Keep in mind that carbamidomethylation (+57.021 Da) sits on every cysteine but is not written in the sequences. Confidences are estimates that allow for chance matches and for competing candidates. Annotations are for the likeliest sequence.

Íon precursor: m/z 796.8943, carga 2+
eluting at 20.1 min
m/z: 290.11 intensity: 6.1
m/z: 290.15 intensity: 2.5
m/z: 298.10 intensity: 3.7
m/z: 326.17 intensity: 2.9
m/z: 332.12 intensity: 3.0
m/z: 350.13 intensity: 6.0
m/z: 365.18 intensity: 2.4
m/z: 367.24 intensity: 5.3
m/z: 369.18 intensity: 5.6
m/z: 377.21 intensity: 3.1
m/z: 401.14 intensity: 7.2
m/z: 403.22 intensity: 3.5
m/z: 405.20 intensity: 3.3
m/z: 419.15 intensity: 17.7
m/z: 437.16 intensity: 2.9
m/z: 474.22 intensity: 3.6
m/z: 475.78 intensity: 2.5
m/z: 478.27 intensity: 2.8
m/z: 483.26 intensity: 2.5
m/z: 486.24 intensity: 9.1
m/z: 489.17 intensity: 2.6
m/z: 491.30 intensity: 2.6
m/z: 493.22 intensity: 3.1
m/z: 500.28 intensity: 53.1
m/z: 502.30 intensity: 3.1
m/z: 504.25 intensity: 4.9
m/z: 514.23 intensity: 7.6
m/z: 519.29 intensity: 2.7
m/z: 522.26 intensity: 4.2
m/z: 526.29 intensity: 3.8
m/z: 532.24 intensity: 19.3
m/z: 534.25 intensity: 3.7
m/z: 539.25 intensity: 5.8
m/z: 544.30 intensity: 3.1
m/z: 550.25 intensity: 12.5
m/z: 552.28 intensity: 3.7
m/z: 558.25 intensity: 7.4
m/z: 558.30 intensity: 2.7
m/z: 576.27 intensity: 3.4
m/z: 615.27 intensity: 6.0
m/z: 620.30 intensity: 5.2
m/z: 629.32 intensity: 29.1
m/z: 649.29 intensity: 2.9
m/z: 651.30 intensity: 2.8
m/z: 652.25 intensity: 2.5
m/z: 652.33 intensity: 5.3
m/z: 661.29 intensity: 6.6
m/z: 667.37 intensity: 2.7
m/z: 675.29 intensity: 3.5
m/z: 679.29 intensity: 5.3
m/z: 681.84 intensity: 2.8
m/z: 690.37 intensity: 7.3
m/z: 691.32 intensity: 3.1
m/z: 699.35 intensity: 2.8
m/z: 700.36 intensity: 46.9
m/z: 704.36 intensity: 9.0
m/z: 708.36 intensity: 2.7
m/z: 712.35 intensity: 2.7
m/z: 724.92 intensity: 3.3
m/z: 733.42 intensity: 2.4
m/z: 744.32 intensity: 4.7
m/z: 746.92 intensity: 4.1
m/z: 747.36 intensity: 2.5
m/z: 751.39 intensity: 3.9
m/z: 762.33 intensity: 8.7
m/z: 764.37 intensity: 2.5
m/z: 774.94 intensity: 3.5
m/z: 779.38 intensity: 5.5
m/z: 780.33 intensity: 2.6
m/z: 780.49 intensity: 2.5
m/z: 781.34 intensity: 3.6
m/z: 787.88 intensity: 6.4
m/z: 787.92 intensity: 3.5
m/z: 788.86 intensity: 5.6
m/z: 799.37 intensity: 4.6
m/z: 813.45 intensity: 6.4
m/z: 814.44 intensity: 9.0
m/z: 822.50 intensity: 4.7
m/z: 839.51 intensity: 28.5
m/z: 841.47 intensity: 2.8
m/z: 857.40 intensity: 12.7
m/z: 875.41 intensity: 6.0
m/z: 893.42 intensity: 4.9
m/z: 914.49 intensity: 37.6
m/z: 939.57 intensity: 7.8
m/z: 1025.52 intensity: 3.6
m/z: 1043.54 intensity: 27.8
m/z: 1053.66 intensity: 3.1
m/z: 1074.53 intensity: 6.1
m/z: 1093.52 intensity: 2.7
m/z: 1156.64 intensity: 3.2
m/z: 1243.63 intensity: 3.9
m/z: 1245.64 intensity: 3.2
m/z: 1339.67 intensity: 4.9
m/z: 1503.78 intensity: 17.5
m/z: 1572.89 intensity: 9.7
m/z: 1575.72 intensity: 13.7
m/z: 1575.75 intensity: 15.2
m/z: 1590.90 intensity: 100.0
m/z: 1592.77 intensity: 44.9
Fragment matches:
290.15	y2
500.28	y4
629.32	y5
700.36	y6
813.45	y7
914.49	y8
1043.54	y9
1243.63	y11
350.13	b3
437.16	b4
550.25	b5
679.29	b6
780.33	b7
893.42	b8
1093.52	b10
483.26	y4-NH3
1025.52	y9-H2O
332.12	b3-H2O
419.15	b4-H2O
532.24	b5-H2O
661.29	b6-H2O
762.33	b7-H2O
875.41	b8-H2O
522.26	a5
787.88	prec-H2O²⁺
1592.77	prec
326.17	int(PLD)
Best candidate: EGYSIETLAEPLDR
Confidence in the match: 99%
Modifications: none
Calculated mass: 1591.7730 Da
Precursor error: +0.7 ppm
Intensity explained: 44%
Backbone bonds with an ion: 9 of 13
From protein: Chaperone protein HtpG (htpG, B2UP42)
Location: 158-171
Order not fixed by the main ion series: E1-Y3, P11-L12, D13-R14

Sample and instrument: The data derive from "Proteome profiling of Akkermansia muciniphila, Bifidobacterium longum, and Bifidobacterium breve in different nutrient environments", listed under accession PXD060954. Species sampled: Akkermansia muciniphila ATCC BAA-835. The sample: strain: ATCC BAA-835; treatment: monoculture; medium: BHI base medium; material: cell pellet; time: 24 h. The protein sample was treated with trypsin for digestion. Run on timsTOF Pro.